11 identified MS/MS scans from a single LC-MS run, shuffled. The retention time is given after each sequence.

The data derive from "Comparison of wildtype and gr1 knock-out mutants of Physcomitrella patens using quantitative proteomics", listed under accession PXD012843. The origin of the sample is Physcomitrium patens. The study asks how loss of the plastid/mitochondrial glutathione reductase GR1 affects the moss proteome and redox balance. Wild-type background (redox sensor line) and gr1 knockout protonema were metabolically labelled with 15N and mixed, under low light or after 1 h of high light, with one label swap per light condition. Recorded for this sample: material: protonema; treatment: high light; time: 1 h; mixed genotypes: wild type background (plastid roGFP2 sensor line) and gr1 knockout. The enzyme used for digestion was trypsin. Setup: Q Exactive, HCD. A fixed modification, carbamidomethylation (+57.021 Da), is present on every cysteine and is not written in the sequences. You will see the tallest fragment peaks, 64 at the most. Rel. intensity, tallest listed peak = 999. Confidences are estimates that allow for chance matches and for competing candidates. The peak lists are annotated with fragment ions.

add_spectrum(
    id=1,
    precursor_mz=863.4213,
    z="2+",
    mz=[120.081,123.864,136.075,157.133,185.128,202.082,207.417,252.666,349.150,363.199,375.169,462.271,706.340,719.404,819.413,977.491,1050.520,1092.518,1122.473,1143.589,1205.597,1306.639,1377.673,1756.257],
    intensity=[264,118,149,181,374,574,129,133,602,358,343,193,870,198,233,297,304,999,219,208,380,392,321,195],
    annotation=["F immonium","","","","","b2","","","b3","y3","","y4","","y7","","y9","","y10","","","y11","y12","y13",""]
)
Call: SNFATIDEETGVVTSR
Estimated confidence: very strong, 99%
tR = 126.2 min

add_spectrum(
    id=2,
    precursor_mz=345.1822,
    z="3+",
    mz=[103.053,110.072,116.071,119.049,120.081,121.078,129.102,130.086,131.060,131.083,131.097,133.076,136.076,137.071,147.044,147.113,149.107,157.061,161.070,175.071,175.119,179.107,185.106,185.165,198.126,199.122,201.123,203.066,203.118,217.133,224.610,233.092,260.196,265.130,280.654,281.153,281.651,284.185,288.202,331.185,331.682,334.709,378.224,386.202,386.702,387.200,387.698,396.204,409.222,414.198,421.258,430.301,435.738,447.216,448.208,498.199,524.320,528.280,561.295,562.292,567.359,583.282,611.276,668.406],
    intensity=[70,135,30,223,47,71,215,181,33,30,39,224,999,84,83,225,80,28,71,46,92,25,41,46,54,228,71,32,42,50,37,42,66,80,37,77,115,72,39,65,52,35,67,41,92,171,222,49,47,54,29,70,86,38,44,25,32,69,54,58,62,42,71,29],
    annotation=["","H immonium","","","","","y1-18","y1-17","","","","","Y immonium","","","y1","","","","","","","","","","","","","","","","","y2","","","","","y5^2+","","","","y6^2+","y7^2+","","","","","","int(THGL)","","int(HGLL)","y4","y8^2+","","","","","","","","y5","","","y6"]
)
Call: YDSTHGLLK
Estimated confidence: very strong, 99%
tR = 57.0 min

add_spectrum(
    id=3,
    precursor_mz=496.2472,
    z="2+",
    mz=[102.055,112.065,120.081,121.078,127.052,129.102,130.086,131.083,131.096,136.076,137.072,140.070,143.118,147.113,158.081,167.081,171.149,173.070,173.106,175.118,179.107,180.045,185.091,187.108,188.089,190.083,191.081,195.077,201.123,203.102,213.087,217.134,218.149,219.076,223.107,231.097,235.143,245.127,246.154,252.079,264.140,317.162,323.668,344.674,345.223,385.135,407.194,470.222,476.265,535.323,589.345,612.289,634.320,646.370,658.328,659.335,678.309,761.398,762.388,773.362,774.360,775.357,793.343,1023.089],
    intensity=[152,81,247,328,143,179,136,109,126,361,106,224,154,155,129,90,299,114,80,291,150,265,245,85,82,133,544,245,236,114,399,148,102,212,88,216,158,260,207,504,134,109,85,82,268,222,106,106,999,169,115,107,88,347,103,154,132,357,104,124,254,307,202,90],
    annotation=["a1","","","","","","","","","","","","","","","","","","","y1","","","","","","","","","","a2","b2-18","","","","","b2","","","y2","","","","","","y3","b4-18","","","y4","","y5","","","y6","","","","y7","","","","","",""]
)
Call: ETDGIMVAR
Estimated confidence: very strong, 99%
tR = 73.7 min

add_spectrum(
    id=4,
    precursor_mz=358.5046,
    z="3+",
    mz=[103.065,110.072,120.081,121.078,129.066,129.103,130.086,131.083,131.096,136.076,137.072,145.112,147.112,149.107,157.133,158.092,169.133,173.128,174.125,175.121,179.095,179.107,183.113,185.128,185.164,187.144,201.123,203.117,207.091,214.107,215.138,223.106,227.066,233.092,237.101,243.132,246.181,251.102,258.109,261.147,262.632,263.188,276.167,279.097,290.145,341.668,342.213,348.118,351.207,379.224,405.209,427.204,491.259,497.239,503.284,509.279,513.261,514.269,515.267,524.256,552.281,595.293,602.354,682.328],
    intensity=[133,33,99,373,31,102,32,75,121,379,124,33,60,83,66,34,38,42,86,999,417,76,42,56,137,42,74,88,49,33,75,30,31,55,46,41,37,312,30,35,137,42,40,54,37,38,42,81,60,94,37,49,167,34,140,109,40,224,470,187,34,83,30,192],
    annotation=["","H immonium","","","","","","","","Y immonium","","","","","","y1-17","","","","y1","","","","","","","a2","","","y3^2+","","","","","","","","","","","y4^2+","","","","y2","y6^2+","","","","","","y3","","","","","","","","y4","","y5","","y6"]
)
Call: IDYSAPHDR
Estimated confidence: very strong, 99%
tR = 43.2 min

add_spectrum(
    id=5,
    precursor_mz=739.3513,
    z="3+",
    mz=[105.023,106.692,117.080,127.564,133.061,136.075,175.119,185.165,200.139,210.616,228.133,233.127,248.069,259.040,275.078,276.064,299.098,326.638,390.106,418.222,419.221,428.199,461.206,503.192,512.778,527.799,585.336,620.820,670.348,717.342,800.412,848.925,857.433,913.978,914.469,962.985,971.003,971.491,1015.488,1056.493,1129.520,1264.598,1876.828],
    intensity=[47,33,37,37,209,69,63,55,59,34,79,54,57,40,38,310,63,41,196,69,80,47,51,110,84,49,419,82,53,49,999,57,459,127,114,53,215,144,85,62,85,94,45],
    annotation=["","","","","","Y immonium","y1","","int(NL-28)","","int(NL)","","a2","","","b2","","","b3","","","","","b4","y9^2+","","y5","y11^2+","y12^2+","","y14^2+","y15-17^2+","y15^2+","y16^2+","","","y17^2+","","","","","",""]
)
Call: DCNLNPYVSEPARDPELAR
Estimated confidence: very strong, 99%
tR = 121.2 min

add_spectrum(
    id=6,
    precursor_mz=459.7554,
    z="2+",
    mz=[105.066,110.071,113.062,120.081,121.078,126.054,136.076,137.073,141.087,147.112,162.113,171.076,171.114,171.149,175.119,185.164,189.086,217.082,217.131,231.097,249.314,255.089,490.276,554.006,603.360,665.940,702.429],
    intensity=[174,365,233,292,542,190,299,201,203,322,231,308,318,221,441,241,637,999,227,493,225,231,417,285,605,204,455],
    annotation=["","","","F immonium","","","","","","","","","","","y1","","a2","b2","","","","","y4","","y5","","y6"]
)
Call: SEVIAPFR
Estimated confidence: very strong, 98%
tR = 100.5 min

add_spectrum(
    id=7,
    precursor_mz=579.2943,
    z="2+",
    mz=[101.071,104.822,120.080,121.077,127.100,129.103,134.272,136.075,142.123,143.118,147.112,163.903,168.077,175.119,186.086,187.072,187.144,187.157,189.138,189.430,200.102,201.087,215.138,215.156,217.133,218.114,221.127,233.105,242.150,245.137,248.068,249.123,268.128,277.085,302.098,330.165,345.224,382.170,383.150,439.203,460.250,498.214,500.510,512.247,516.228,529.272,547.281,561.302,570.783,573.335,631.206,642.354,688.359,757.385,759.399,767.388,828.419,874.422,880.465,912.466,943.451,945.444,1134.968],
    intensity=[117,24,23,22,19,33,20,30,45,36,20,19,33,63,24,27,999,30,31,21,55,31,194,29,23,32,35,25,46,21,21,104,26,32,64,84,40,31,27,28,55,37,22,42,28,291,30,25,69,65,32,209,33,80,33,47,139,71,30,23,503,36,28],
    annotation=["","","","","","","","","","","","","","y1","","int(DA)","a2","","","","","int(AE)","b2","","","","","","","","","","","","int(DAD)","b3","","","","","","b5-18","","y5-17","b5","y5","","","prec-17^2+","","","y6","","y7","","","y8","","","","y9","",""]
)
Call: TIDADLPGAER
Estimated confidence: very strong, 99%
tR = 92.3 min

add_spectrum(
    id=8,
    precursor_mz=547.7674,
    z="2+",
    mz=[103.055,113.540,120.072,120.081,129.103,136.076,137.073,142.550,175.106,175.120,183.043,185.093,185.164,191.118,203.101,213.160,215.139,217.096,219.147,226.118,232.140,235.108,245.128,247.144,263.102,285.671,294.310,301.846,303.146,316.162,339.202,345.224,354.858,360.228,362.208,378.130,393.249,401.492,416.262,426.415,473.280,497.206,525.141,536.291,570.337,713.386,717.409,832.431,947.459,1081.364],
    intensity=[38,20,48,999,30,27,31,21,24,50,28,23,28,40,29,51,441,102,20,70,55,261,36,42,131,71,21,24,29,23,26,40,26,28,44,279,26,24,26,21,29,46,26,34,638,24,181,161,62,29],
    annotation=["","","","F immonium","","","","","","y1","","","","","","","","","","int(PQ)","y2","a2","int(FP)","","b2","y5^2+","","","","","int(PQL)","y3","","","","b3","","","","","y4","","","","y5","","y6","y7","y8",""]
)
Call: FDDFPQLGR
Estimated confidence: very strong, 99%
tR = 130.3 min

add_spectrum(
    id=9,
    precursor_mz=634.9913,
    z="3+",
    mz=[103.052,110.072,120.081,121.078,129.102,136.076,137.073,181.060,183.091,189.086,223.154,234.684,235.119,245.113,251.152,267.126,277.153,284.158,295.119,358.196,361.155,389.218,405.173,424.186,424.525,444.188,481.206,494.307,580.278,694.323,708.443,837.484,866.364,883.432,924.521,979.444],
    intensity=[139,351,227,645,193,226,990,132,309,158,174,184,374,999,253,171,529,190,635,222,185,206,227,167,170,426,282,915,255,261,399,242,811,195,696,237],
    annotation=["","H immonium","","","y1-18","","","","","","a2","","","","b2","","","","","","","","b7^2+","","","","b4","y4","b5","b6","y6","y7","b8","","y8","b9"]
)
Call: HLDDVNDGLSETLPHLK
Estimated confidence: very strong, 99%
tR = 123.9 min

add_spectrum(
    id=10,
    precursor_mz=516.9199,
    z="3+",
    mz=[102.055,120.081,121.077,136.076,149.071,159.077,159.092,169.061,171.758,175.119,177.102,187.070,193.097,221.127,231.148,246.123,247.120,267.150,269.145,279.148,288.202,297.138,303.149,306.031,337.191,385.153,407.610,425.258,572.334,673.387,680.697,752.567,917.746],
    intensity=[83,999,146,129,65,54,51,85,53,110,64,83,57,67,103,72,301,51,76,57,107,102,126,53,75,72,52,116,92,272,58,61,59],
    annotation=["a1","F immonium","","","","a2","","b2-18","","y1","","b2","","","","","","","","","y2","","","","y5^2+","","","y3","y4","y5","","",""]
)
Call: EGFNGEEITFHLR
Estimated confidence: very strong, 99%
tR = 132.1 min

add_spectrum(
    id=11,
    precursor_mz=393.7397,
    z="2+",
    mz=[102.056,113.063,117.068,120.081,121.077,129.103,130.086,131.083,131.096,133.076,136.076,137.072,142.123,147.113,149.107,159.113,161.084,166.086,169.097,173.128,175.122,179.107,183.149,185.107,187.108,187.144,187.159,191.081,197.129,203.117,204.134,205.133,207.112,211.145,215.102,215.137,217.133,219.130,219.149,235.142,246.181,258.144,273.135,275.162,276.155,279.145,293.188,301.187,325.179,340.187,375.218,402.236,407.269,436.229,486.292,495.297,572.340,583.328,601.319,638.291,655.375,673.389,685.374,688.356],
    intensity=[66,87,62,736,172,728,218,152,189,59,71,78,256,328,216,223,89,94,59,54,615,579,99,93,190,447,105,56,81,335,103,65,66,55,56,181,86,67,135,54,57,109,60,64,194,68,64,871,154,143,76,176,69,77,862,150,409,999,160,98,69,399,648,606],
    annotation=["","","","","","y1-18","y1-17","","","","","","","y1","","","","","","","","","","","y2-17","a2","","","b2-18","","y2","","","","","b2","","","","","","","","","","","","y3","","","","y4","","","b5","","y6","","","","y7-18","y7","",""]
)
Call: ITGLTPGK
Estimated confidence: very strong, 99%
tR = 55.2 min